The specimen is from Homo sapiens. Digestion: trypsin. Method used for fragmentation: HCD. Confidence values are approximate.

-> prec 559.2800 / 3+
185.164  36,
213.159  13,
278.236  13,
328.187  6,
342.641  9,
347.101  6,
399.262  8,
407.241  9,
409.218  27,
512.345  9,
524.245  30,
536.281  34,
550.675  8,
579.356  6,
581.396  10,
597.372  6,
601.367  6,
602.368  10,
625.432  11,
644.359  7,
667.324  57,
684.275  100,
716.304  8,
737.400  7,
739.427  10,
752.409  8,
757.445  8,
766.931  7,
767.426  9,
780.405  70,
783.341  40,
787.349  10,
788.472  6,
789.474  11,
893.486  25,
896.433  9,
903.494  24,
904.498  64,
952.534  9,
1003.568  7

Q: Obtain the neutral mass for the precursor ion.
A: 1674.818 Da, from (m/z − 1.00728) × 3.

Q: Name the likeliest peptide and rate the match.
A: (carb)-LLHEMILVC(cam)DAYR
Confidence: near certain, 99%
Close rivals: none found

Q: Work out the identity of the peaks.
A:
* 409.218 = y3
* 524.245 = y4
* 684.275 = y5
* 342.641 = y5^2
* 783.341 = y6
* 896.433 = y7
* 407.241 = b3
* 536.281 = b4
* 667.324 = b5
* 780.405 = b6
* 893.486 = b7
* 752.409 = a6
* 185.164 = internal LV-28
* 213.159 = internal LV
* 347.101 = internal C(cam)DA

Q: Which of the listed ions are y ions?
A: y3, y4, y5, y6 and y7.

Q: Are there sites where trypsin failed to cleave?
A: It has none.